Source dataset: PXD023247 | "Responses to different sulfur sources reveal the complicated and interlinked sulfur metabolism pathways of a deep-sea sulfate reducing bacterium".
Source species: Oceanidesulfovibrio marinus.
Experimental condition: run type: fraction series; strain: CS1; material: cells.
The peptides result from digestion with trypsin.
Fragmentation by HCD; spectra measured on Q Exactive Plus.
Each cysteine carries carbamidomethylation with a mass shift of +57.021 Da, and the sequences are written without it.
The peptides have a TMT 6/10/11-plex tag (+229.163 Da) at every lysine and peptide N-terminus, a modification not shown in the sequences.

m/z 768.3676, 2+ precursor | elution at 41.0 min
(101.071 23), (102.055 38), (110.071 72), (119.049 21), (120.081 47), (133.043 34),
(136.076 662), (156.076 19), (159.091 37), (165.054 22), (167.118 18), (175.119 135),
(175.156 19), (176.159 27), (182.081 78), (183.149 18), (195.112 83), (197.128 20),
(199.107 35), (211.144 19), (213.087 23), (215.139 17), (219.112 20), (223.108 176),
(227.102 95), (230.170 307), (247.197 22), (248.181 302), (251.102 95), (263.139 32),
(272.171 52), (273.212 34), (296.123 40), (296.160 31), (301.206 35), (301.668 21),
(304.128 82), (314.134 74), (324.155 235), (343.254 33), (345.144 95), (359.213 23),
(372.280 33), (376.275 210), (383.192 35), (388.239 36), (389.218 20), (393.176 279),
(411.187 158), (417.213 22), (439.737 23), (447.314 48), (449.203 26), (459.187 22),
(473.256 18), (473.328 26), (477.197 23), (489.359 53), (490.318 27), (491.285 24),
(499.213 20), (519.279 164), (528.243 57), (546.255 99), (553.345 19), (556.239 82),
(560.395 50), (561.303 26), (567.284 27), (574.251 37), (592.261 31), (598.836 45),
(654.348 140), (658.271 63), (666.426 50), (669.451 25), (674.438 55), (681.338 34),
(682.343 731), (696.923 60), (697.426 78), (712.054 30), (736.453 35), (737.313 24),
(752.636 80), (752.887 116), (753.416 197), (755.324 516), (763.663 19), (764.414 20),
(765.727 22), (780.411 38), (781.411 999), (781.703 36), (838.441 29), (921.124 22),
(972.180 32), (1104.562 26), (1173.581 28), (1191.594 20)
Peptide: GTMYVPPESYY
Reliability: near certain
Modified residues: only the fixed ones; Molecular formula: C69[13C]4H103N12[15N]O21S; Theoretical neutral mass: 1534.7217 Da; Share of listed intensity explained: 62%; Cleavages seen: 8 of 10; Protein match: Fructose-1,6-bisphosphatase (glpX, A0A6P1ZMW9); Taxon: Oceanidesulfovibrio marinus; Cleavage: one end was not made by the enzyme; Order not shown by the fragments: G1-T2, P7-E8
Ion assignments: {"immonium E": 102.055, "immonium Y": 136.076, "int PP-CO": 167.118, "y1": 182.081, "int PP": 195.112, "int VP": 197.128, "int PE-CO": 199.107, "int SY-CO": 223.108, "int PE": 227.102, "intact tag": 230.170, "int SY": 251.102, "int YV": 263.139, "int PES-H2O": 296.123, "int PES": 314.134, "int PPE": 324.155, "y2": 345.144, "b2": 388.239, "int PPES": 411.187, "int PESY": 477.197, "a3": 491.285, "b3": 519.279, "int PPESY": 574.251, "a4": 654.348, "y5": 658.271, "b4": 682.343, "y6-H2O": 737.313, "a5": 753.416, "y6": 755.324, "b5": 781.411, "b8": 1104.562, "b9-H2O": 1173.581, "b9": 1191.594}